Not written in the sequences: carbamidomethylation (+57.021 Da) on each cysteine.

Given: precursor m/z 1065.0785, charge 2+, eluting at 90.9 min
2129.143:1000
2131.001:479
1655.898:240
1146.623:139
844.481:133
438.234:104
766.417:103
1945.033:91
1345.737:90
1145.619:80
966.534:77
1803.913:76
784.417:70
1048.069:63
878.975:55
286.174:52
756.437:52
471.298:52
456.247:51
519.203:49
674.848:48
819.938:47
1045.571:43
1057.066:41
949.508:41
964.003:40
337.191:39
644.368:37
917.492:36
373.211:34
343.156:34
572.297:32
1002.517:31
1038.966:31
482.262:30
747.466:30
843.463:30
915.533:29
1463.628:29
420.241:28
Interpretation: ALTSTPNVTVTEATVNELLR
Confidence in the match: strong
PTMs: none
Mass error: +2.3 ppm
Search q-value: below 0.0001
Protein's organism: Schizosaccharomyces pombe
Precursor neutral mass: 2128.142 Da
Assigned peaks: 644.368 (y5), 844.481 (y7), 915.533 (y8), 1145.619 (y10), 1345.737 (y12), 1655.898 (y15), 878.975 (y16++), 1945.033 (y18), 286.174 (b3), 373.211 (b4), 784.417 (b8), 819.938 (y15-NH3++), 964.003 (y18-H2O++), 456.247 (b5-H2O), 766.417 (b8-H2O), 966.534 (b10-H2O), 2129.143 (prec)

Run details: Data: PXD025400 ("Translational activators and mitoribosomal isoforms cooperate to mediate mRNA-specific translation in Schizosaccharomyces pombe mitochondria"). Species sampled: Schizosaccharomyces pombe 927. The study identifies translational activators (Cbp7, Cbp8) and partners controlling Cytb and Cox1 synthesis in fission yeast mitochondria. cMyc-tagged Cbp7, Mrh5 and Ppr4 were immunoprecipitated from mitochondrial extracts, with an untagged wild type as control, and co-purifying proteins were identified by LC-MS/MS. Conditions of this sample: material: mitochondria; extract: anti-cMyc immunoprecipitate. Digestion was done with trypsin. Spectra were acquired on timsTOF Pro.